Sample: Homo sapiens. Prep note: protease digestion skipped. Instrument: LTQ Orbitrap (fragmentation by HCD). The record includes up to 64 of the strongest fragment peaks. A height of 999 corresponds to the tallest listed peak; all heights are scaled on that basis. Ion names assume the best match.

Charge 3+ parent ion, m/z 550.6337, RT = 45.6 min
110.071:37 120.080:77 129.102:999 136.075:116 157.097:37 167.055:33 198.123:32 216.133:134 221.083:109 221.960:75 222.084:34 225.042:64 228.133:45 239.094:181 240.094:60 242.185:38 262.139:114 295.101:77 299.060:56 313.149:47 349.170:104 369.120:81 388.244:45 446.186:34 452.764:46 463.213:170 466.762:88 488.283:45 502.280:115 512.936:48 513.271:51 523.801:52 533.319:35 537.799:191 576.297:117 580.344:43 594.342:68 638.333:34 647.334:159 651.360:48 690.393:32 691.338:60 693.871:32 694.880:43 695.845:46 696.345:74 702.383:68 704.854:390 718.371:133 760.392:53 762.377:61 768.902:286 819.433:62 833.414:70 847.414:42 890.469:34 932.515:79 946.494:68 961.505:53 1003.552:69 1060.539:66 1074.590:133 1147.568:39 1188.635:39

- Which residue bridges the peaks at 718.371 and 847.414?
  Subtraction gives 129.043, which matches the residue mass of glutamate (E) (129.043).

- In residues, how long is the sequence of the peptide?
  Its length is 14 residues.

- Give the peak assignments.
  {"262.139": "y(2) +KD", "349.170": "y(3) +S", "463.213": "y(4) +N", "576.297": "y(5) +L", "647.334": "y(6) +A", "718.371": "y(7) +A", "847.414": "y(8) +E", "704.854": "y(12)^2+", "768.902": "y(13)^2+ +K", "512.936": "y(13)^3+", "242.185": "b(2) +IK", "932.515": "b(7)", "466.762": "b(7)^2+", "1003.552": "b(8) +A", "502.280": "b(8)^2+", "1074.590": "b(9) +A", "537.799": "b(9)^2+", "594.342": "b(10)^2+ +L", "651.360": "b(11)^2+ +N", "694.880": "b(12)^2+ +S", "446.186": "y(4)-NH3", "695.845": "y(12)-H2O^2+", "696.345": "y(12)-NH3^2+", "760.392": "y(13)-NH3^2+", "198.123": "int. SK-H2O", "216.133": "int. SK", "228.133": "int. LN", "136.075": "Y immonium", "513.271": "y(13)^3+ iso1"}

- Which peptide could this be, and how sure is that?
  IKLREYEAALNSKD (prob. 99%)